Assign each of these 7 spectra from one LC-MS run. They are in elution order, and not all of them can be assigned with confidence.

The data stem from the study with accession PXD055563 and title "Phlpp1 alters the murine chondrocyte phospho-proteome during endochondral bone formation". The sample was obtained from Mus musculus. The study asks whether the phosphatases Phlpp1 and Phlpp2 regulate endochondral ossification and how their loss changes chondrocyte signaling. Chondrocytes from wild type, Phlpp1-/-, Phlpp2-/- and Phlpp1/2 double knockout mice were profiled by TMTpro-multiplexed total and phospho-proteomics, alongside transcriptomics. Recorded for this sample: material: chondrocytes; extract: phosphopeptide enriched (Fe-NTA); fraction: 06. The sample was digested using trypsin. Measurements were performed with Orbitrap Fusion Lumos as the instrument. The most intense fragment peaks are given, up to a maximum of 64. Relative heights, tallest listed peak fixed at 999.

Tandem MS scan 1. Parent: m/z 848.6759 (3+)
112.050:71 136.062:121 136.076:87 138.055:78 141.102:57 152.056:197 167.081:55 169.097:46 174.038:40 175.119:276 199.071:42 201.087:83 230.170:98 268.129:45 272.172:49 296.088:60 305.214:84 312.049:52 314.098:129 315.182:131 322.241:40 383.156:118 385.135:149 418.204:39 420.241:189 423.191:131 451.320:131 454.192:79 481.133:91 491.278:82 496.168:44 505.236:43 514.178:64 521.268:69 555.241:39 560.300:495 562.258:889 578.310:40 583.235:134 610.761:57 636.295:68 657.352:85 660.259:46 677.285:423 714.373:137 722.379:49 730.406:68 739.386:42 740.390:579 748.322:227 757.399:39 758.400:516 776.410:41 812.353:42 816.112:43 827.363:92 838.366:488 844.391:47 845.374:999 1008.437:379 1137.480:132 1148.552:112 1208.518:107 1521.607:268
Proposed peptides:
1. [TMTpro]-DASPTPS[Phospho]T[Phospho]DAEYPAN[Deamidated]GSGADR, probability 85%
2. something else, probability 15%
Peak labels: 136.076 imm. Y, 141.102 internal PA-CO, 169.097 internal PA, 175.119 y1, 201.087 internal AE, 305.214 whole tag, 418.204 y4, 420.241 b1, 423.191 y9++, 491.278 b2, 505.236 y5, 560.300 b3-H2O, 562.258 y6, 578.310 b3, 657.352 b4-H2O, 660.259 y7-NH3, 677.285 y7, 748.322 y8, 758.400 b5-H2O, 776.410 b5, 827.363 y9-H2O, 845.374 y9, 1008.437 y10, 1137.480 y11, 1208.518 y12

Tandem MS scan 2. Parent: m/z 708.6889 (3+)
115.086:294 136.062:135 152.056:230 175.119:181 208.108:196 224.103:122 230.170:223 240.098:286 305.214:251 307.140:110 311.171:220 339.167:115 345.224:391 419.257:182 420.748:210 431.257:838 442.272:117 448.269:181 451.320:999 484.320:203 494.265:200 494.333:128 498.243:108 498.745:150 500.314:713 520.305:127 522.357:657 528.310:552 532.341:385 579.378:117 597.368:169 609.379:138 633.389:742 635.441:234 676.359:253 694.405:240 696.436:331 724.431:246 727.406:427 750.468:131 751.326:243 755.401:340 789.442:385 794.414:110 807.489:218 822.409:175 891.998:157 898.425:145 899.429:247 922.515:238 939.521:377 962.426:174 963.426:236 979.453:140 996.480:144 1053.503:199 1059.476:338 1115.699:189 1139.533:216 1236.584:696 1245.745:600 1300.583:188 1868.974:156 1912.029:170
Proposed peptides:
1. [TMTpro]-NLTS[Phospho]SPAM[Oxidation]N[Deamidated]GDLAK[TMTpro], probability 90%
Peak labels: 305.214 whole tag, 419.257 b1, 451.320 y1, 522.357 y2, 532.341 b2, 633.389 b3, 635.441 y3, 750.468 y4, 789.442 b5-H3PO4, 807.489 y5, 922.515 y6

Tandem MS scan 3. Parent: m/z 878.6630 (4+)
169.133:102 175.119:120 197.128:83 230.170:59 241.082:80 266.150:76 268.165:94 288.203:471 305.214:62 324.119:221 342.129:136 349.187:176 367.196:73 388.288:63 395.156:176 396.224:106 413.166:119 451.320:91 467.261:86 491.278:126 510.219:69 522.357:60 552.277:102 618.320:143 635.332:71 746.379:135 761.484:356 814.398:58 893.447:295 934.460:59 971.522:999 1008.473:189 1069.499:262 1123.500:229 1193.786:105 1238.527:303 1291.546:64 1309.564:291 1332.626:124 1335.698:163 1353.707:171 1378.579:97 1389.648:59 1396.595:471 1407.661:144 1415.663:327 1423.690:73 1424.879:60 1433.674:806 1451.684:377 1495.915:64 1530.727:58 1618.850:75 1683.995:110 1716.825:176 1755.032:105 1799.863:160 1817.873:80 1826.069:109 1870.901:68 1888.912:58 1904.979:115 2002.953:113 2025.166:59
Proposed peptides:
1. [TMTpro]-C[Trioxidation]DGSPRTPPSTPPATANLSADDDFQNTDLR, probability 80%
2. something else, probability 20%
Peak labels: 175.119 y1, 266.150 internal PPA, 288.203 y2, 305.214 whole tag, 367.196 internal TPPA, 552.277 internal PPATAN, 618.320 y5, 746.379 y6, 893.447 y7, 1008.473 y8, 1069.499 b7, 1123.500 y9, 1238.527 y10, 1291.546 y11-H2O, 1309.564 y11, 1332.626 b10-H2O, 1378.579 y12-H2O, 1396.595 y12, 1433.674 b11-H2O, 1451.684 b11, 1530.727 b12-H2O, 1716.825 b14, 1799.863 b15-H2O, 1817.873 b15, 1870.901 b16-H2O, 1888.912 b16, 2002.953 b17

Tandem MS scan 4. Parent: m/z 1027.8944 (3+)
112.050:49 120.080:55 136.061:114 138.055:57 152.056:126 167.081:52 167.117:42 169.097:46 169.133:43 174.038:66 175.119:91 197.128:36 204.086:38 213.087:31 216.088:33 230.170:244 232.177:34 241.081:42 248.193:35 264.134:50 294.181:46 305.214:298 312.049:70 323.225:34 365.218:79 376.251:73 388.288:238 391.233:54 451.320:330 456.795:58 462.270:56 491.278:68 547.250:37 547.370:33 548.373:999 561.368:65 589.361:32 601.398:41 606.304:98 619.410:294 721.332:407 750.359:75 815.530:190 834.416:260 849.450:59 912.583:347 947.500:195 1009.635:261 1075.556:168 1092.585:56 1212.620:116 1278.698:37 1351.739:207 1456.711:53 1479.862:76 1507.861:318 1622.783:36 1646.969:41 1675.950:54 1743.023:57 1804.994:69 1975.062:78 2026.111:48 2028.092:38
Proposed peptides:
1. [TMTpro]-ADDDIIQK[TMTpro]PAETS[Phospho]PPPVAPK[TMTpro], probability 90%
2. [TMTpro]-ADDDIIQK[TMTpro]PAET[Phospho]SPPPVAPK[TMTpro], probability 10%
The peaks do not settle the modification site.
Peak labels (best match): 169.097 internal PA, 169.133 internal PV-CO, 197.128 internal PV, 294.181 internal PPV, 305.214 whole tag, 365.218 internal PPVA, 376.251 b1, 391.233 internal PPPV, 451.320 y1, 456.795 y6++, 462.270 internal PPPVA, 491.278 b2, 548.373 y2, 561.368 internal QK[TMTpro], 601.398 y3-H2O, 606.304 b3, 619.410 y3, 721.332 b4, 815.530 y5, 834.416 b5, 912.583 y6, 947.500 b6, 1009.635 y7, 1075.556 b7, 1479.862 a8, 1507.861 b8, 1675.950 b10, 1804.994 b11, 1975.062 b13-H3PO4

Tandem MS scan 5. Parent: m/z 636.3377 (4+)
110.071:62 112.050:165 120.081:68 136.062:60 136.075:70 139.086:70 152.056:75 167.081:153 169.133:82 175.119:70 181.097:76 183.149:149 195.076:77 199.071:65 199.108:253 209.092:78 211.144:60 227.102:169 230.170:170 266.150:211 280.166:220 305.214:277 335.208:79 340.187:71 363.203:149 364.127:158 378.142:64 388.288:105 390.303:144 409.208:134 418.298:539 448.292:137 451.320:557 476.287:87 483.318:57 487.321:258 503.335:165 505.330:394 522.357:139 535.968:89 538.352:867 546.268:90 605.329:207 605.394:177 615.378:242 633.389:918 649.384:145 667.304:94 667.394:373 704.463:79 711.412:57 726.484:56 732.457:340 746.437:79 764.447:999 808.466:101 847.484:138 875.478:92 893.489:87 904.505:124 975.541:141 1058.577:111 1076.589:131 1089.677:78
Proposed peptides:
1. [TMTpro]-LSQVN[Deamidated]GAT[Phospho]PVSPIEPESK[TMTpro], probability 90%
Peak labels: 183.149 internal PI-CO, 199.108 internal EP-CO, 209.092 internal EP-H2O, 211.144 internal PI, 227.102 internal EP, 305.214 whole tag, 340.187 internal PIE, 378.142 internal T[Phospho]PV, 390.303 a1, 418.298 b1, 451.320 y1, 487.321 b2-H2O, 505.330 b2, 538.352 y2, 605.394 a3, 615.378 b3-H2O, 633.389 b3, 649.384 y3-H2O, 667.394 y3, 704.463 a4, 732.457 b4, 746.437 y4-H2O, 764.447 y4, 847.484 b5, 875.478 y5-H2O, 893.489 y5, 904.505 b6, 975.541 b7, 1058.577 b8-H3PO4

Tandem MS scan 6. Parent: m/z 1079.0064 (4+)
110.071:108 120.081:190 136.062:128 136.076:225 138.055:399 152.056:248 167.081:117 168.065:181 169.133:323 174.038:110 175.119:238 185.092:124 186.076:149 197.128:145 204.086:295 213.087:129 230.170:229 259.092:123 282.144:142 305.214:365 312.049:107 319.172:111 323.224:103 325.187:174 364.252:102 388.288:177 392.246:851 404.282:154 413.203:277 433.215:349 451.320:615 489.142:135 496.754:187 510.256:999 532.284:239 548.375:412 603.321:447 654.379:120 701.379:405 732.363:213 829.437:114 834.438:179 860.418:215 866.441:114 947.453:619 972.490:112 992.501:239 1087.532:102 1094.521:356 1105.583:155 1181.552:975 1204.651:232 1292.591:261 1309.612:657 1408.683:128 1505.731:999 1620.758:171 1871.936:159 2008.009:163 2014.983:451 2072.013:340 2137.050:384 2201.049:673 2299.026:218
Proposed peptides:
1. [TMTpro]-SPPN[Deamidated]AGY[Phospho]LVM[Oxidation]VSHGASAEEPPSLDPVQSFSQEAVNSGR, probability 90%
Peak labels: 110.071 imm. H, 120.081 imm. F, 136.076 imm. Y, 167.081 internal PS-H2O, 169.133 internal PV-CO, 175.119 y1, 185.092 internal PS, 197.128 internal PV, 213.087 internal PN[Deamidated], 259.092 internal EE, 282.144 internal PPS, 305.214 whole tag, 319.172 y3, 325.187 internal PVQ, 364.252 a1, 392.246 b1, 413.203 internal PSLD, 433.215 y4, 510.256 internal PPSLD, 532.284 y5, 603.321 y6, 701.379 b4, 732.363 y7, 829.437 b6, 860.418 y8, 947.453 y9, 1094.521 y10, 1181.552 y11, 1292.591 y12-NH3, 1309.612 y12, 1408.683 y13, 1505.731 y14, 1620.758 y15, 2014.983 y19, 2299.026 b19

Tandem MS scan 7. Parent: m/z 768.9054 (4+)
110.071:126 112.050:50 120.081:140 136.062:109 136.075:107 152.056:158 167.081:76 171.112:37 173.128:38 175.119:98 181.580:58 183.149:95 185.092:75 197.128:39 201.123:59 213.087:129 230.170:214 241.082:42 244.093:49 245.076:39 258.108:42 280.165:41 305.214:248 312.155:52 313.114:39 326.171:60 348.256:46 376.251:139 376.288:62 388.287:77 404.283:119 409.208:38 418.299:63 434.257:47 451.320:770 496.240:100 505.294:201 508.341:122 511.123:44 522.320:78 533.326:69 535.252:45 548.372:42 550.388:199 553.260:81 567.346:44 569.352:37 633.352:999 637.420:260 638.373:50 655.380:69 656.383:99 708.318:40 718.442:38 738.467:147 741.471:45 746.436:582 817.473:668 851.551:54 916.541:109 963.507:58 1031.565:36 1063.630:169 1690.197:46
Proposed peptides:
1. [TMTpro]-AEQLAVN[Deamidated]GAS[Phospho]LGPSISEPDLTSVK[TMTpro], probability 90%
Peak labels: 167.081 internal PS-H2O, 171.112 internal AV, 173.128 internal SI-CO, 185.092 internal PS, 201.123 internal SI, 213.087 internal PD, 244.093 internal N[Deamidated]GA, 258.108 internal EQ, 305.214 whole tag, 326.171 internal PDL, 348.256 a1, 376.251 b1, 451.320 y1, 505.294 b2, 550.388 y2, 633.352 b3, 637.420 y3, 718.442 a4, 738.467 y4, 746.436 b4, 817.473 b5, 851.551 y5, 916.541 b6, 1031.565 b7, 1063.630 y7